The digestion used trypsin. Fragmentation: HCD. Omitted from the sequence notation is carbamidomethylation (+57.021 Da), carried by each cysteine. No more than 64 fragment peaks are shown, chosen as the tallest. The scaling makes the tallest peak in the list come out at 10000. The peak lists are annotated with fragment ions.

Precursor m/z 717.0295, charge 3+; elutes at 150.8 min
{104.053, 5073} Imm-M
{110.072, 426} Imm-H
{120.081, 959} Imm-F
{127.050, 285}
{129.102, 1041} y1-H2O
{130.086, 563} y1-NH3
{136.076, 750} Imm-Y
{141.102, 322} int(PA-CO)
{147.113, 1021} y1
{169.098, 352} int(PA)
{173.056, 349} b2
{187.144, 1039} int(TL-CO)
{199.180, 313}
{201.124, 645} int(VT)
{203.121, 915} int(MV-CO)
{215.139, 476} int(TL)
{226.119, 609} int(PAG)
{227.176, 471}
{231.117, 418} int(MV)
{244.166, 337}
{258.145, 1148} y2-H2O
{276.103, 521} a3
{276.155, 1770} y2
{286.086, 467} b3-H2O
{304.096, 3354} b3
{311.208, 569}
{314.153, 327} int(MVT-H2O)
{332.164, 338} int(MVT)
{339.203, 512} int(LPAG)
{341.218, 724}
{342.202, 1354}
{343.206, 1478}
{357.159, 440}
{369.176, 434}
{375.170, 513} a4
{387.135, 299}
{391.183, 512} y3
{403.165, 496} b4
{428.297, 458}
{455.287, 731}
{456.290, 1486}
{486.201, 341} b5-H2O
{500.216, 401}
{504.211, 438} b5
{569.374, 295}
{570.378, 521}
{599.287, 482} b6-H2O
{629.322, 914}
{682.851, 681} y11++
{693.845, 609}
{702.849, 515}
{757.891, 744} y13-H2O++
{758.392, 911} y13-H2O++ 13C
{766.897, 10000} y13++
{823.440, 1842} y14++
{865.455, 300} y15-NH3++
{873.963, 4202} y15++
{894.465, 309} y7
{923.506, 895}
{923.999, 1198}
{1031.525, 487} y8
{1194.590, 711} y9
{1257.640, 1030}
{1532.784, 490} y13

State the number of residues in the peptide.
Length: 19 residues.

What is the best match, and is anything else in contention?
GDMVTLPAGIYHRFTVDEK
Estimated probability: 99%

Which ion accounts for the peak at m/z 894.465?
Assignment for m/z 894.465: y7, i.e. the last 7 residues (RFTVDEK), charge 1+.